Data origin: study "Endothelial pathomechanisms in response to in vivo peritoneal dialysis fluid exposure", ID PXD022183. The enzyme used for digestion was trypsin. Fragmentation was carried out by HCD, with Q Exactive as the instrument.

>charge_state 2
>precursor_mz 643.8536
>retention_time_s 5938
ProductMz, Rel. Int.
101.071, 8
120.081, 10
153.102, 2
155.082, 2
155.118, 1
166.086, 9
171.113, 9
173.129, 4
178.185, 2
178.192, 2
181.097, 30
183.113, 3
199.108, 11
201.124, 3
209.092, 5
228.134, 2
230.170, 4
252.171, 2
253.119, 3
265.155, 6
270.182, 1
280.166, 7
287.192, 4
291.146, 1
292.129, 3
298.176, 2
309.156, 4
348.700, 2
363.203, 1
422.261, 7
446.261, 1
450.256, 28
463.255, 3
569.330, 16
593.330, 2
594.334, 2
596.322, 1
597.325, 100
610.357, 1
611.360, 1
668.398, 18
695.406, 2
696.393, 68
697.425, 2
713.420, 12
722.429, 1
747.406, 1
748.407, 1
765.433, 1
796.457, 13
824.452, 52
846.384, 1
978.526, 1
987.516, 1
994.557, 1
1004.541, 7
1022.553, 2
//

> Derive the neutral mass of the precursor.
Neutral mass = 2 × (m/z − 1.00728) = 1285.693 Da.

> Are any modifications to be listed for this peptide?
Yes. On the peptide: a TMT 6/10/11-plex tag on the N-terminus.

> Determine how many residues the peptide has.
9 residues.

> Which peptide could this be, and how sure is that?
(tmt)-GYFVQPTVF (confidence 99%)

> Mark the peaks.
597.33 is b3; 696.39 is b4; 824.45 is b5; 181.10 is int(PT-H2O); 450.26 is b2; 668.40 is a4; 569.33 is a3; 796.46 is a5; 199.11 is int(PT); 120.08 is Imm-F; 171.11 is int(PT-CO); 166.09 is y1; 101.07 is Imm-Q; 422.26 is a2; 280.17 is int(PTV-H2O); 1004.54 is b7-H2O; 265.16 is y2; 230.17 is whole tag; 287.19 is b1; 173.13 is int(TV-CO); 463.26 is y4; 201.12 is int(TV); 183.11 is int(TV-H2O); 228.13 is int(VQ); 298.18 is int(PTV); 1022.55 is b7; 994.56 is a7